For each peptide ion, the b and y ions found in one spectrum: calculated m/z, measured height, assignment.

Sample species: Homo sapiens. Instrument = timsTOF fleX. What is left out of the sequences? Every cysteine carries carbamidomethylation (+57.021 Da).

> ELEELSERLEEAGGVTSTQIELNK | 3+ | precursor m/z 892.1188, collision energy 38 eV
[1446.743, 12%] "y14", [1428.685, 20%] "b12", [1357.648, 42%] "b11",
[1317.701, 32%] "y13", [1246.664, 43%] "y12", [1228.606, 46%] "b10",
[1216.611, 36%] "y22++", [1207.600, 9%] "b22++", [1189.642, 46%] "y11",
[1152.090, 48%] "y21++", [1087.569, 55%] "y20++", [1086.537, 55%] "b20++",
[1033.552, 77%] "y9", [1031.027, 49%] "y19++", [1029.995, 63%] "b19++",
[987.511, 68%] "y18++", [986.479, 65%] "b8", [932.505, 26%] "y8",
[871.926, 53%] "b16++", [845.473, 43%] "y7", [821.402, 100%] "b15++",
[788.397, 60%] "y15++", [771.868, 95%] "b14++", [744.425, 37%] "y6",
[743.357, 68%] "b13++", [723.875, 49%] "y14++", [714.846, 51%] "b12++",
[701.335, 33%] "b6", [679.328, 98%] "b11++", [659.354, 84%] "y13++",
[623.836, 83%] "y12++", [616.366, 72%] "y5", [614.806, 68%] "b10++",
[614.303, 32%] "b5", [595.325, 49%] "y11++", [566.814, 73%] "y10++",
[517.280, 57%] "y9++", [503.282, 45%] "y4", [501.219, 54%] "b4",
[372.177, 71%] "b3"

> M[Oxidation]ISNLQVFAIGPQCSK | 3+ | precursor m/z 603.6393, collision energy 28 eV
[1020.518, 46%] "b9", [860.429, 43%] "y8", [802.413, 58%] "b7",
[789.392, 53%] "y7", [703.344, 29%] "b6", [676.308, 100%] "y6",
[619.287, 11%] "y5", [575.286, 45%] "b5", [462.202, 40%] "b4"

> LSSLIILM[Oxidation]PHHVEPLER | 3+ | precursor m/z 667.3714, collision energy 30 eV
[1486.809, 7%] "b13", [1260.615, 28%] "y10", [1121.639, 31%] "b10",
[1113.580, 22%] "y9", [900.495, 60%] "y15++", [887.527, 32%] "b8",
[879.468, 32%] "y7", [856.979, 46%] "y14++", [800.437, 100%] "y13++",
[743.908, 66%] "b13++", [743.895, 55%] "y12++", [742.409, 29%] "y6",
[740.492, 32%] "b7", [687.353, 53%] "y11++", [643.341, 38%] "y5",
[630.811, 25%] "y10++", [627.408, 31%] "b6", [557.294, 49%] "y9++",
[514.324, 24%] "b5", [514.298, 34%] "y4", [508.767, 57%] "y8++",
[440.238, 45%] "y7++", [401.239, 32%] "b4", [288.155, 46%] "b3"

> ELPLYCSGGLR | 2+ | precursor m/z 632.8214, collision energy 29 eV
[1022.509, 72%] "y9", [925.456, 90%] "y8", [812.372, 51%] "y7",
[649.309, 100%] "y6", [402.246, 39%] "y4"

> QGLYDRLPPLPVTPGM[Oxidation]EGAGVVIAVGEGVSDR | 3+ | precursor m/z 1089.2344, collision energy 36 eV
[1385.738, 10%] "y15", [1200.658, 44%] "y12", [1153.636, 23%] "b10",
[1101.590, 22%] "y11", [1083.057, 83%] "b21++", [1002.521, 82%] "y10",
[943.500, 31%] "b8", [908.449, 100%] "y19++", [846.447, 54%] "b7",
[719.332, 43%] "y7", [577.262, 50%] "b5"

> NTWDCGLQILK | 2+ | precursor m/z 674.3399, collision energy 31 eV
[1233.630, 7%] "y10", [1201.567, 7%] "b10", [1132.582, 100%] "y9",
[1088.483, 7%] "b9", [975.399, 33%] "b8", [946.503, 76%] "y8",
[847.340, 16%] "b7", [831.476, 68%] "y7", [677.235, 75%] "b5",
[671.445, 42%] "y6", [614.424, 53%] "y5", [517.204, 52%] "b4",
[501.340, 7%] "y4", [402.177, 43%] "b3", [373.281, 29%] "y3"

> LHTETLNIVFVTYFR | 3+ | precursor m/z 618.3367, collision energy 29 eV
[1044.588, 45%] "y8", [1021.568, 19%] "b9", [931.504, 39%] "y7",
[922.499, 47%] "b8", [870.459, 7%] "y14++", [832.435, 100%] "y6",
[809.415, 73%] "b7", [695.372, 62%] "b6", [685.367, 55%] "y5",
[634.356, 47%] "b11++", [586.298, 58%] "y4", [582.288, 17%] "b5",
[481.241, 75%] "b4"

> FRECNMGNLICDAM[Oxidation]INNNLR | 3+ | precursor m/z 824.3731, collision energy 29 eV
[1236.546, 24%] "y10", [1235.566, 41%] "b10", [1092.458, 38%] "b18++",
[1076.515, 49%] "y9", [1009.398, 20%] "b8", [921.394, 50%] "b15++",
[895.355, 50%] "b7", [890.451, 10%] "y7", [864.852, 61%] "b14++",
[838.333, 47%] "b6", [743.416, 24%] "y6", [707.293, 32%] "b5",
[698.302, 51%] "b11++", [675.319, 77%] "y11++", [630.332, 73%] "y5",
[618.777, 82%] "y10++", [618.287, 54%] "b10++", [593.250, 47%] "b4",
[561.745, 76%] "b9++", [538.761, 51%] "y9++", [516.289, 73%] "y4",
[505.203, 100%] "b8++", [433.219, 78%] "b3", [402.246, 58%] "y3"

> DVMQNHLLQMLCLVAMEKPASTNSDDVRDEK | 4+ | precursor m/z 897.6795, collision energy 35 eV
[1210.571, 10%] "b10", [1189.570, 11%] "y21++", [1133.028, 46%] "y20++",
[1079.530, 54%] "b9", [1053.013, 57%] "y19++", [996.471, 47%] "y18++",
[963.438, 54%] "y8", [951.472, 29%] "b8", [946.936, 30%] "y17++",
[911.418, 43%] "y16++", [883.941, 63%] "b15++", [876.406, 24%] "y7",
[848.423, 25%] "b14++", [838.388, 50%] "b7", [761.379, 40%] "y6",
[725.304, 82%] "b6", [717.329, 62%] "y13++", [662.331, 58%] "b11++",
[646.352, 28%] "y5", [633.284, 100%] "y11++", [605.789, 55%] "b10++",
[540.269, 68%] "b9++", [276.155, 73%] "y2"

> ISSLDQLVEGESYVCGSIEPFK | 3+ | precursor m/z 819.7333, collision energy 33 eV
[1421.679, 38%] "b13", [1286.609, 40%] "y11", [1258.616, 45%] "b12",
[1199.577, 20%] "y10", [1171.584, 54%] "b11", [1042.542, 60%] "b10",
[1036.513, 100%] "y9", [1028.980, 46%] "y18++", [985.520, 47%] "b9",
[971.467, 64%] "y17++", [937.445, 42%] "y8", [907.438, 58%] "y16++",
[856.477, 48%] "b8", [850.895, 52%] "y15++", [801.361, 84%] "y14++",
[777.414, 86%] "y7", [757.409, 50%] "b7", [736.840, 99%] "y13++",
[720.393, 32%] "y6", [644.325, 43%] "b6", [643.808, 79%] "y11++",
[633.361, 32%] "y5", [600.292, 50%] "y10++", [520.277, 66%] "y4",
[518.760, 92%] "y9++", [516.266, 59%] "b5", [469.226, 54%] "y8++",
[391.234, 9%] "y3"

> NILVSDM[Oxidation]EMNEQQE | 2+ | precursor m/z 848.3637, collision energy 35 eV
[1355.509, 42%] "y11", [1256.441, 84%] "y10", [1169.409, 42%] "y9",
[1049.464, 100%] "b9", [647.263, 61%] "y5", [533.220, 15%] "y4",
[527.319, 42%] "b5", [440.287, 92%] "b4"

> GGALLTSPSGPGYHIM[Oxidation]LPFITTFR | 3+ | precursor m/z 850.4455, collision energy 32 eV
[1141.607, 20%] "y9", [1126.083, 75%] "y20++", [1069.541, 60%] "y19++",
[1019.017, 82%] "y18++", [975.501, 100%] "y17++", [926.974, 86%] "y16++",
[881.488, 38%] "y7", [784.420, 49%] "b9", [777.911, 70%] "y12++",
[600.335, 80%] "b7", [513.303, 42%] "b6", [412.255, 35%] "b5"

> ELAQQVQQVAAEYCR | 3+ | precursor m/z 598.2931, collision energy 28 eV
[1223.584, 19%] "y10", [1166.616, 19%] "b11", [1124.515, 19%] "y9",
[1095.579, 9%] "b10", [1024.542, 44%] "b9", [996.457, 75%] "y8",
[925.474, 61%] "b8", [868.398, 80%] "y7", [797.415, 30%] "b7",
[769.330, 100%] "y6", [698.293, 97%] "y5", [676.325, 58%] "y11++",
[669.357, 80%] "b6", [627.255, 68%] "y4", [570.288, 42%] "b5",
[562.761, 83%] "y9++", [498.732, 93%] "y8++", [498.213, 34%] "y3",
[442.230, 75%] "b4", [314.171, 78%] "b3"